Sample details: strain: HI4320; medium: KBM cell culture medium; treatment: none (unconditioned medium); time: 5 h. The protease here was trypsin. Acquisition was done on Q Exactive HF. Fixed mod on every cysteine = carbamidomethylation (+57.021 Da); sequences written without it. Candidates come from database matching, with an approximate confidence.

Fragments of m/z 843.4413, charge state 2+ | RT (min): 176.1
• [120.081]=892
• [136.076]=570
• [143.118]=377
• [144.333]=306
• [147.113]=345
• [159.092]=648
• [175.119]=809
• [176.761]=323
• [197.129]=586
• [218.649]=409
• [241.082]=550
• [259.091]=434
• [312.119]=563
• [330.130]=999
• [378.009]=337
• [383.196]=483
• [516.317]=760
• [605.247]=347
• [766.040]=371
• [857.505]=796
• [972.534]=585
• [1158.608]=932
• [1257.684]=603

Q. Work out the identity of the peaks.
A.
* 330.13 = b3
* 1158.61 = y9
* 175.12 = y1
* 857.51 = y7
* 516.32 = y4
* 159.09 = immonium W
* 1257.68 = y10
* 972.53 = y8
* 312.12 = b3-H2O
* 241.08 = b2-H2O
* 259.09 = b2

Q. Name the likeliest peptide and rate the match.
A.
* EEAVVWDILDEVIR, probability 0.99

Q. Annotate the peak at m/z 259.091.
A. You are looking at b2 at m/z 259.091, which corresponds to the first 2 residues (EE), charge 1+.